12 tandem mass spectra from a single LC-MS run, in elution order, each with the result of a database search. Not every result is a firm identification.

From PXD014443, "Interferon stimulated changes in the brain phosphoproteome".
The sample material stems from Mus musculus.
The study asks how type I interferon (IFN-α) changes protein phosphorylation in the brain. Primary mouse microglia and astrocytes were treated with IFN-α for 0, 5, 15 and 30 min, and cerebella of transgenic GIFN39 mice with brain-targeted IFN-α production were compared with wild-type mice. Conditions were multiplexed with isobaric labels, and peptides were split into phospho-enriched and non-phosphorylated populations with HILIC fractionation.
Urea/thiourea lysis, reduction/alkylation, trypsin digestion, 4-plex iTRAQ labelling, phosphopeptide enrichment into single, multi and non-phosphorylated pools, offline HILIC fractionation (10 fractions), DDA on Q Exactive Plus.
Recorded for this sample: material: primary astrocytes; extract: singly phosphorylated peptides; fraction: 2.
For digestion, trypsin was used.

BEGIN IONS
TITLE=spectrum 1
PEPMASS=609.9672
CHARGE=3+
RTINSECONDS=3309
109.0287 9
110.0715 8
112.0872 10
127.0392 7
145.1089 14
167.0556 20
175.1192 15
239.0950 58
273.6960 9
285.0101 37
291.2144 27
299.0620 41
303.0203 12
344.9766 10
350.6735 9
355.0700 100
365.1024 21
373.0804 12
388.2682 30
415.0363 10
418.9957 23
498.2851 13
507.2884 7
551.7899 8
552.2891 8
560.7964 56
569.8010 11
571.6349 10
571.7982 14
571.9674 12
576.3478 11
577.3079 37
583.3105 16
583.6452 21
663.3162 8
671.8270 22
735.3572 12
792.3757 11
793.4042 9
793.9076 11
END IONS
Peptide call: [iTRAQ4plex]-RMSSEGPPRMS[Phospho]PK[iTRAQ4plex] [strong, 90%]
Peak identities: 112.09 [immonium R-NH3]; 145.11 [intact tag]; 291.21 [y1]; 388.27 [y2]; 498.29 [y8-H3PO4++]; 571.80 [b9++]; 577.31 [p-H3PO4+++]; 671.83 [b11-H3PO4++]; 735.36 [b5]; 792.38 [b6]

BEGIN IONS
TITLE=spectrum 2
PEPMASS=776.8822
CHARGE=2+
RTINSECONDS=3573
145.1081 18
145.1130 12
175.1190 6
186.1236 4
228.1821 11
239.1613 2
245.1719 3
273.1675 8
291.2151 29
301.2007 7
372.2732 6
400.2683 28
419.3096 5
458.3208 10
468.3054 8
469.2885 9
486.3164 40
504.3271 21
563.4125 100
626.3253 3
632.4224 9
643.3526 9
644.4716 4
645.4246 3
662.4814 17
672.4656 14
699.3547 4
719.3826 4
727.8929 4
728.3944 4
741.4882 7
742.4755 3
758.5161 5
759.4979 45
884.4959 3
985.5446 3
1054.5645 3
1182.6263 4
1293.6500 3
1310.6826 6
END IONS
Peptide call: [iTRAQ4plex]-QQS[Phospho]TGAIPATQAR [strong, 85%]
Peak identities: 145.11 [intact tag]; 175.12 [y1]; 245.17 [a1]; 273.17 [b1]; 626.33 [y6-NH3]; 643.35 [y6]; 699.35 [b6-H3PO4]; 727.89 [p-H3PO4++]; 728.39 [p-H3PO4++ iso1]; 884.50 [y9]; 985.54 [y10]; 1054.56 [y11-H3PO4]; 1182.63 [y12-H3PO4]

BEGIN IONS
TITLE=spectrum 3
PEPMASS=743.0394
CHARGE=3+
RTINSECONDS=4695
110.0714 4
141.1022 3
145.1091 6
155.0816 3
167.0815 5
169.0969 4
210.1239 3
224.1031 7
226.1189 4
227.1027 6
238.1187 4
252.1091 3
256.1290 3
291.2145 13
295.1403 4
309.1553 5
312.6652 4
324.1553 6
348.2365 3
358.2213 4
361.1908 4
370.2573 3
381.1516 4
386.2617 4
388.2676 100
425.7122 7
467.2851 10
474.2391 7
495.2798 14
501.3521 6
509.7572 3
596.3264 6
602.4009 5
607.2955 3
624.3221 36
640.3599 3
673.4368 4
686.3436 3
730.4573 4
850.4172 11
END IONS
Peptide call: [iTRAQ4plex]-VNHEPEPASGAS[Phospho]PGATIPK[iTRAQ4plex] [strong, 85%] / [iTRAQ4plex]-VNHEPEPAS[Phospho]GASPGATIPK[iTRAQ4plex] [very weak, 15%]
Positional isomers that this scan does not fully resolve.
Peak identities (top candidate): 110.07 [immonium H]; 141.10 [internal PA-CO]; 145.11 [intact tag]; 155.08 [internal PG]; 169.10 [internal PA]; 226.12 [internal PGA]; 227.10 [internal EP]; 238.12 [internal PAS-H2O]; 252.11 [internal NH]; 256.13 [internal PAS]; 291.21 [y1]; 312.67 [b4++]; 324.16 [internal PEP]; 358.22 [b2]; 361.19 [b5++]; 370.26 [y2-H2O]; 381.15 [internal NHE]; 388.27 [y2]; 425.71 [b6++]; 467.29 [a3]; 474.24 [b7++]; 495.28 [b3]; 501.35 [y3]; 509.76 [b8++]; 596.33 [a4]; 602.40 [y4]; 607.30 [b4-NH3]; 624.32 [b4]; 640.36 [y13-H3PO4++]; 673.44 [y5]; 730.46 [y6]; 850.42 [b6]

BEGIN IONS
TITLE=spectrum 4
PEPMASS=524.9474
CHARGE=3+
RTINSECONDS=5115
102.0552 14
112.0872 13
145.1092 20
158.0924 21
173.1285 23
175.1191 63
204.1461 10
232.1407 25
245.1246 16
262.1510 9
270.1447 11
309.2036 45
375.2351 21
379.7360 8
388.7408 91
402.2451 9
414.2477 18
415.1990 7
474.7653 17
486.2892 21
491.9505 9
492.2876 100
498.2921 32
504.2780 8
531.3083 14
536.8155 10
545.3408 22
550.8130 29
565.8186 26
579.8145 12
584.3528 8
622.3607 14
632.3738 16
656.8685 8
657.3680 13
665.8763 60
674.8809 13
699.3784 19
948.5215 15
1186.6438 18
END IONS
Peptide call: [iTRAQ4plex]-SLS[Phospho]LGDK[iTRAQ4plex]EISR [very strong, 99%]
Peak identities: 102.06 [immonium E]; 112.09 [immonium R-NH3]; 145.11 [intact tag]; 158.09 [y1-NH3]; 175.12 [y1]; 204.15 [a1]; 232.14 [b1]; 245.12 [y2-NH3]; 262.15 [y2]; 375.24 [y3]; 379.74 [y5-H2O++]; 388.74 [y5++]; 402.25 [internal K[iTRAQ4plex]E]; 414.25 [b3-H3PO4]; 474.77 [y7++]; 486.29 [b7-H3PO4++]; 492.29 [p-H3PO4+++]; 504.28 [y4]; 531.31 [y8++]; 550.81 [b8-H3PO4++]; 565.82 [y9-H3PO4++]; 584.35 [b5-H3PO4]; 622.36 [y10-H3PO4++]; 699.38 [b6-H3PO4]; 948.52 [y7]

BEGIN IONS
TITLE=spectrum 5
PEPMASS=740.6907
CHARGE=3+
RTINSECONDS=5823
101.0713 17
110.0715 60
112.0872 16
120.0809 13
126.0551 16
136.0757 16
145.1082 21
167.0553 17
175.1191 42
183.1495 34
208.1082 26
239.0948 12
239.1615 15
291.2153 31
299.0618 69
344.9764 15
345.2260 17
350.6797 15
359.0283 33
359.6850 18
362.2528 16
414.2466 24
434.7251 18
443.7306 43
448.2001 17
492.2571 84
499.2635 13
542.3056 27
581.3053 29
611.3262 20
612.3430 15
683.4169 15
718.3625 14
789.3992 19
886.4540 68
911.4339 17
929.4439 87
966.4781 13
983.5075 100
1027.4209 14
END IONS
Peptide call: [iTRAQ4plex]-SLS[Phospho]QSQGDPLPPAHTGTFR [moderate, 80%] / [iTRAQ4plex]-SLSQS[Phospho]QGDPLPPAHTGTFR [very weak, 15%]
Positional isomers that this scan does not fully resolve.
Peak identities (top candidate): 101.07 [immonium Q]; 110.07 [immonium H]; 112.09 [immonium R-NH3]; 120.08 [immonium F]; 145.11 [intact tag]; 175.12 [y1]; 345.23 [b2]; 350.68 [y6-H2O++]; 359.69 [y6++]; 414.25 [b3-H3PO4]; 434.73 [y8-H2O++]; 443.73 [y8++]; 492.26 [y9++]; 542.31 [b4-H3PO4]; 581.31 [y5]; 718.36 [y6]; 789.40 [y7]; 886.45 [y8]; 929.44 [b8-H3PO4]; 966.48 [y9-NH3]; 983.51 [y9]; 1027.42 [b8]

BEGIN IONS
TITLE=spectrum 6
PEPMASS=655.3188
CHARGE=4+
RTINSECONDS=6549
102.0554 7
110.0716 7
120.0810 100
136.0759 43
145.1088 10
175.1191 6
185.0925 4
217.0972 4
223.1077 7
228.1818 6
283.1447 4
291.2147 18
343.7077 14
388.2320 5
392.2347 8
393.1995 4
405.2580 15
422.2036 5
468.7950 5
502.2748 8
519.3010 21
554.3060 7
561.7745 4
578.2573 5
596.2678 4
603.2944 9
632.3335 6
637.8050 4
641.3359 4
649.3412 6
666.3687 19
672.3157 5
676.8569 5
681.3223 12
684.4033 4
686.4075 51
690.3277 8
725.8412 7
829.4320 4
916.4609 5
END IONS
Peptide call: [iTRAQ4plex]-K[iTRAQ4plex]GET[Phospho]PPSGTSSAFSSYFNNK[iTRAQ4plex] [strong, 90%]
Peak identities: 102.06 [immonium E]; 120.08 [immonium F]; 136.08 [immonium Y]; 145.11 [intact tag]; 185.09 [internal PS]; 291.21 [y1]; 343.71 [b4-H3PO4++]; 388.23 [y2-NH3]; 392.23 [b5-H3PO4++]; 405.26 [y2]; 502.27 [y3-NH3]; 519.30 [y3]; 561.77 [b8++]; 603.29 [b9-H2O++]; 649.34 [y4-NH3]; 666.37 [y4]; 686.41 [b4-H3PO4]; 690.33 [b11-H2O++]; 725.84 [b12-H2O++]; 829.43 [y5]; 916.46 [y6]

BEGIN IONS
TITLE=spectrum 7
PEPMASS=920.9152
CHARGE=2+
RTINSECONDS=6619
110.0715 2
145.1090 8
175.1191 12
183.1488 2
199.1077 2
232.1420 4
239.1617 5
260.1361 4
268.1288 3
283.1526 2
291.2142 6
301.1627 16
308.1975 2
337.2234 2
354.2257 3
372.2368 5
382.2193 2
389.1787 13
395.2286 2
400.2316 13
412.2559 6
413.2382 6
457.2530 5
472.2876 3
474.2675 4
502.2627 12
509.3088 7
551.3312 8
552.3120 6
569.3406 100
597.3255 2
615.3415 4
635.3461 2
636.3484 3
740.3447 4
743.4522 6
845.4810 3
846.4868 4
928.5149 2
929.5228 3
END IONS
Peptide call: [iTRAQ4plex]-SS[Phospho]VGWDATEDPPLSR [strong, 95%]
Peak identities: 145.11 [intact tag]; 175.12 [y1]; 232.14 [b1]; 301.16 [b2-H3PO4]; 308.20 [internal PPL]; 395.23 [internal PPLS]; 400.23 [b3-H3PO4]; 457.25 [b4-H3PO4]; 472.29 [y4]; 551.33 [y5-H2O]; 552.31 [y5-NH3]; 569.34 [y5]

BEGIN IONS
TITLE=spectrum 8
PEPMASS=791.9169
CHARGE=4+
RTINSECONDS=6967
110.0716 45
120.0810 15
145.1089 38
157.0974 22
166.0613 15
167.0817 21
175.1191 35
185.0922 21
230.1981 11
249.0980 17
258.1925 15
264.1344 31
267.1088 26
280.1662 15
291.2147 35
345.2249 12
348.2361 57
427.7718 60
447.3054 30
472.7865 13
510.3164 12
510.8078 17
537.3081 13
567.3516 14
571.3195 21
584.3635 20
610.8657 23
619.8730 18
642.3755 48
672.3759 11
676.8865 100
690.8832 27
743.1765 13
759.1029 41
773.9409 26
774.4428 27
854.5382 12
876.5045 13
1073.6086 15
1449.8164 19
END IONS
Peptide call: [iTRAQ4plex]-LSPAK[iTRAQ4plex]S[Phospho]PSLSPSPPS[Phospho]PIEK[iTRAQ4plex]TPLGER [strong, 90%]
Peak identities: 145.11 [intact tag]; 157.10 [internal SP-CO]; 167.08 [internal SP-H2O]; 175.12 [y1]; 185.09 [internal SP]; 230.20 [a1]; 258.19 [b1]; 345.22 [b2]; 427.77 [b6-H3PO4++]; 472.79 [y7++]; 537.31 [y8++]; 571.32 [y5]; 619.87 [b10-H3PO4++]; 642.38 [y10++]; 676.89 [y11-H3PO4++]; 773.94 [y13-H3PO4++]; 774.44 [y13-H3PO4++ iso1]; 854.54 [b6-H3PO4]; 1073.61 [y8]; 1449.82 [y12-H3PO4]

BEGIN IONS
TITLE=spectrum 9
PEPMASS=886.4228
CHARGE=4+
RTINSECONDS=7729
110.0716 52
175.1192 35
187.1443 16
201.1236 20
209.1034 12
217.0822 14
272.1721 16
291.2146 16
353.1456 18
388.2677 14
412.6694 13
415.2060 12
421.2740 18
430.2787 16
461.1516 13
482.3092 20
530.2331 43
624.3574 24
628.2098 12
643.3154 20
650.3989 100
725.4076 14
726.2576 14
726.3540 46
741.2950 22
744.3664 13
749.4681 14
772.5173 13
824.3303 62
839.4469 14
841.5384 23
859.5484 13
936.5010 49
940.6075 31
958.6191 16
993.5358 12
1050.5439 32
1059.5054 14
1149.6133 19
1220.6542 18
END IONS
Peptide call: [iTRAQ4plex]-SNS[Phospho]DITISDIDTEDVLDQHAVNPNTGAALHR [moderate, 65%] / [iTRAQ4plex]-S[Phospho]NSDITISDIDTEDVLDQHAVNPNTGAALHR [very weak, 25%]
Positional isomers that this scan does not fully resolve.
Peak identities (top candidate): 110.07 [immonium H]; 175.12 [y1]; 201.12 [internal IS]; 209.10 [internal HA]; 217.08 [internal DT]; 415.21 [b3-H3PO4]; 461.15 [internal DTED]; 530.23 [b4-H3PO4]; 624.36 [y6]; 628.21 [b4]; 643.32 [b5-H3PO4]; 725.41 [y7]; 741.30 [b5]; 744.37 [b6-H3PO4]; 824.33 [b6-H2O]; 839.45 [y8]; 936.50 [y9]; 1050.54 [y10]; 1059.51 [b9-H3PO4]; 1149.61 [y11]; 1220.65 [y12]

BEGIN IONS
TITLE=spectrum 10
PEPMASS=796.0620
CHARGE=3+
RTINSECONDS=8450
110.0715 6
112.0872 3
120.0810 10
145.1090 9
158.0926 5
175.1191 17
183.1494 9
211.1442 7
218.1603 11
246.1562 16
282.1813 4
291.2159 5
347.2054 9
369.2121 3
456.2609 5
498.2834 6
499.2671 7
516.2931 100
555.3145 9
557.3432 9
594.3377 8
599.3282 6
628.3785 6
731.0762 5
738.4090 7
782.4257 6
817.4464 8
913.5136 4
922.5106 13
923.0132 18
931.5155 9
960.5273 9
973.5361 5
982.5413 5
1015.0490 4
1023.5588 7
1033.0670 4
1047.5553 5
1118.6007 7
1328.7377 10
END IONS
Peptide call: [iTRAQ4plex]-TTPLAS[Phospho]PSLSPGRSLT[Phospho]PPFR [weak, 45%] / [iTRAQ4plex]-TTPLASPSLS[Phospho]PGRSLT[Phospho]PPFR [very weak, 30%] / [iTRAQ4plex]-TTPLASPS[Phospho]LSPGRSLT[Phospho]PPFR [very weak, 10%]
Positional isomers that this scan does not fully resolve.
Peak identities (top candidate): 112.09 [immonium R-NH3]; 120.08 [immonium F]; 145.11 [intact tag]; 158.09 [y1-NH3]; 175.12 [y1]; 183.15 [internal PL-CO]; 211.14 [internal PL]; 218.16 [a1]; 246.16 [b1]; 282.18 [internal PLA]; 347.21 [b2]; 498.28 [y4-H2O]; 499.27 [y4-NH3]; 516.29 [y4]; 555.31 [y10-H3PO4++]; 557.34 [b4]; 599.33 [y5-H3PO4]; 628.38 [b5]

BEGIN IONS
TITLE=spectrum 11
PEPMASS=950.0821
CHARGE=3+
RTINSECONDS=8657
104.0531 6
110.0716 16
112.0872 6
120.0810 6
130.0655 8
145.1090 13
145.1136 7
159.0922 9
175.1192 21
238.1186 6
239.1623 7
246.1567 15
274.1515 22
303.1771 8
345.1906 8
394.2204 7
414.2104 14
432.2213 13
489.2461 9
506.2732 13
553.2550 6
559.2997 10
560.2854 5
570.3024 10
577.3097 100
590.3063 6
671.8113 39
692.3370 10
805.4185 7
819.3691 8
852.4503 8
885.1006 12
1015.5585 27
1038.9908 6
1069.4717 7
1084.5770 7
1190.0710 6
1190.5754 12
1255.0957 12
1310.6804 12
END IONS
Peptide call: [iTRAQ4plex]-EASWSEDRPGT[Phospho]PES[Phospho]PLLDAPFSR [strong, 90%] / [iTRAQ4plex]-EASWS[Phospho]EDRPGTPES[Phospho]PLLDAPFSR [very weak, 5%]
Positional isomers that this scan does not fully resolve.
Peak identities (top candidate): 112.09 [immonium R-NH3]; 120.08 [immonium F]; 145.11 [intact tag]; 159.09 [immonium W]; 175.12 [y1]; 246.16 [a1]; 274.15 [b1]; 345.19 [b2]; 414.21 [b3-H2O]; 432.22 [b3]; 489.25 [y4-NH3]; 506.27 [y4]; 553.26 [b8++]; 559.30 [y5-H2O]; 560.29 [y5-NH3]; 577.31 [y5]; 671.81 [b11-H3PO4++]; 692.34 [y6]; 805.42 [y7]; 1015.56 [y9]; 1084.58 [y10-H3PO4]; 1310.68 [y12-H3PO4]

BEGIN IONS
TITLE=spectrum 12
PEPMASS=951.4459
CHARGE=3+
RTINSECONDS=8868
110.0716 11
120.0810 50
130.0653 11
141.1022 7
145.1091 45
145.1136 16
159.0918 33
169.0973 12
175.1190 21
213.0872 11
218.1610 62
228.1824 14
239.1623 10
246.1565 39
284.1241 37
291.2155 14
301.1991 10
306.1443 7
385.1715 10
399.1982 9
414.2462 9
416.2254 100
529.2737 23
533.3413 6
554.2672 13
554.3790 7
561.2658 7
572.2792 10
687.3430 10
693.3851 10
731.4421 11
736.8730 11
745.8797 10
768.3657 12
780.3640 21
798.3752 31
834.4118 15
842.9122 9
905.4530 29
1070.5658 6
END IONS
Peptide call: [iTRAQ4plex]-TPADTGFAFPDWAYK[iTRAQ4plex]PESS[Phospho]PGSR [strong, 85%] / [iTRAQ4plex]-TPADTGFAFPDWAYK[iTRAQ4plex]PES[Phospho]SPGSR [very weak, 15%]
Positional isomers that this scan does not fully resolve.
Peak identities (top candidate): 120.08 [immonium F]; 141.10 [internal PA-CO]; 145.11 [intact tag]; 159.09 [immonium W]; 169.10 [internal PA]; 175.12 [y1]; 213.09 [internal PD]; 218.16 [a1]; 246.16 [b1]; 284.12 [internal PAD]; 306.14 [internal TGF]; 385.17 [internal PADT]; 399.20 [y4-NH3]; 414.25 [b3]; 416.23 [y4]; 529.27 [b4]; 572.28 [y6-H3PO4]; 687.34 [b6]; 693.39 [internal WAYK[iTRAQ4plex]]; 745.88 [y12-H3PO4++]; 798.38 [y8-H3PO4]; 834.41 [b7]; 905.45 [b8]; 1070.57 [y9-H3PO4]